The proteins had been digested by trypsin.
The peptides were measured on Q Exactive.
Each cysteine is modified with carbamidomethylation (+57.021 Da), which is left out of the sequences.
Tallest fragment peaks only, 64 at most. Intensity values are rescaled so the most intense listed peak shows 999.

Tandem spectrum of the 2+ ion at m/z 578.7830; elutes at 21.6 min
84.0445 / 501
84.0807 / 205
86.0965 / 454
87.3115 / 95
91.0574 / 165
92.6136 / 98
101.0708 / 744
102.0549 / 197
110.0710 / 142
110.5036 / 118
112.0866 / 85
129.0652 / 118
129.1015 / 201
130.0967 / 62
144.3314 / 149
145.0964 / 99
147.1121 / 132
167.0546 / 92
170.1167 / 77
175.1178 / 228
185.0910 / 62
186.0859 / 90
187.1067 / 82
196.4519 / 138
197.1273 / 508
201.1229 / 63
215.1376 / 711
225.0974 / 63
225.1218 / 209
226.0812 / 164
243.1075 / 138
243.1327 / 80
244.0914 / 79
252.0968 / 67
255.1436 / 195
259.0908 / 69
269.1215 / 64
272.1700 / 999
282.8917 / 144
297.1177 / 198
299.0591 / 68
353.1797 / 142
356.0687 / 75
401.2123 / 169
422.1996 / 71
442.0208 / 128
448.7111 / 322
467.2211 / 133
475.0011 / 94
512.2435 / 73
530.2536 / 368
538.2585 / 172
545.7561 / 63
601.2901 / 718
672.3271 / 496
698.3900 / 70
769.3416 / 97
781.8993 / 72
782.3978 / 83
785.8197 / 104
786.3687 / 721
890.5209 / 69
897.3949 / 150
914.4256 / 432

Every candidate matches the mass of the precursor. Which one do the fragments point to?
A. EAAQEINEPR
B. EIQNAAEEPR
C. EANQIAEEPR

B, peptide EIQNAAEEPR.

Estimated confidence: 99%
Fragment assignments:
Imm-E-H2O: 84.0445
Imm-L/I: 86.0965
Imm-Q: 101.0708
a1: 102.0549
Imm-R-NH3: 112.0866
y1: 175.1178
internal NA: 186.0859
a2: 215.1376
b2-H2O: 225.1218
internal QN: 243.1075
b2: 243.1327
y2-NH3: 255.1436
internal EE: 259.0908
y2: 272.1700
b3-H2O: 353.1797
y3: 401.2123
y8-H2O++: 448.7111
b4-H2O: 467.2211
y4-H2O: 512.2435
y4: 530.2536
b5-H2O: 538.2585
y5: 601.2901
y6: 672.3271
y7-NH3: 769.3416
y7: 786.3687
y8-NH3: 897.3949
y8: 914.4256